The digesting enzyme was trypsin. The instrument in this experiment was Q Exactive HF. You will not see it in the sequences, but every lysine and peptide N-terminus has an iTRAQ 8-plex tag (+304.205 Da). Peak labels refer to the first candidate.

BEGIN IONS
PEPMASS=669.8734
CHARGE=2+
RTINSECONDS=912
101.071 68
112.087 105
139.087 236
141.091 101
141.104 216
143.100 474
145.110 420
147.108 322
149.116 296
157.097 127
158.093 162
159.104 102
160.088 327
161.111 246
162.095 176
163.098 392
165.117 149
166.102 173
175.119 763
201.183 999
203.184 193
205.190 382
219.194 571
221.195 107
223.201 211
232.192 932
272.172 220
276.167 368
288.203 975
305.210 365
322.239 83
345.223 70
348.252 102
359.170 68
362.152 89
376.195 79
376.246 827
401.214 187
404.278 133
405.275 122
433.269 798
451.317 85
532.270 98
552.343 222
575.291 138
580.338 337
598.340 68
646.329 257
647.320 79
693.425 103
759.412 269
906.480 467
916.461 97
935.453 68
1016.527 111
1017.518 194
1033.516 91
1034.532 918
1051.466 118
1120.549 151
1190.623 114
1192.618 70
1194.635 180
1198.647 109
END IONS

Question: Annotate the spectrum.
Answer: 101.07 immonium Q, 112.09 immonium R-NH3, 158.09 y1-NH3, 175.12 y1, 359.17 y4-NH3, 376.20 y4, 405.28 a1, 433.27 b1, 552.34 a2, 575.29 y6, 580.34 b2, 646.33 y7, 693.43 b3, 759.41 y8, 906.48 y9

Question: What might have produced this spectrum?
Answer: QFIAAQGGSR
Match confidence: 0.99

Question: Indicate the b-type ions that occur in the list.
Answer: b1, b2 and b3.

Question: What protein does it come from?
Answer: Bifunctional glutamate/proline--tRNA ligase (A0A3Q1EBQ1), residues 460 to 469.

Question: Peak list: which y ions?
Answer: y1, y4, y6, y7, y8 and y9.